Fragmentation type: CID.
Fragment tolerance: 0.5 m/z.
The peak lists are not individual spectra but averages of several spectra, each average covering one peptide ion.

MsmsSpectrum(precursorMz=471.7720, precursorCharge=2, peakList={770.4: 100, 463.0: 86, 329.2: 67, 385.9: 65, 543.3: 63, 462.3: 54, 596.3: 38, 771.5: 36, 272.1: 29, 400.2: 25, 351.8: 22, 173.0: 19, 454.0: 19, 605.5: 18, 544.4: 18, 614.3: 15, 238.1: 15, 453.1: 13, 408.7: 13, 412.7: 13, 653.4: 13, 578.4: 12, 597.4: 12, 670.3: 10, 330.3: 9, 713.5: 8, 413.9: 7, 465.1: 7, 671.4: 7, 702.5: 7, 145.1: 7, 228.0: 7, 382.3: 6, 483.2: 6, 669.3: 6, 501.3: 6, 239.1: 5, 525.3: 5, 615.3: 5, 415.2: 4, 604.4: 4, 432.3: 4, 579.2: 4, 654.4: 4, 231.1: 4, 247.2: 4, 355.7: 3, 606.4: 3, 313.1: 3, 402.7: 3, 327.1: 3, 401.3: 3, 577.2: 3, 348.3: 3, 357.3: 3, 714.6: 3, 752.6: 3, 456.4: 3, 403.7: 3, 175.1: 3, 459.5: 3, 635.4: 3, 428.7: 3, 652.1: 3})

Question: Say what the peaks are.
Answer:
175.1	y1 +R
272.1	y2 +P
329.2	y3 +G
543.3	y5 +TL
713.5	y6 +K(ac)
770.4	y7 +G
385.9	y7++
173.0	b2 +TA
400.2	b4 +GK(ac)
501.3	b5 +T
614.3	b6 +L
525.3	y5-H2O
483.2	b5-H2O
596.3	b6-H2O
653.4	b7-H2O
145.1	a2
463.0	parent-H2O++
401.3	b4 iso1
544.4	y5 iso1
597.4	b6-H2O iso1
615.3	b6 iso1
714.6	y6 iso1
771.5	y7 iso1

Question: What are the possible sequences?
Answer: TAGK(ac)TLGPR
Chance of being right: 99%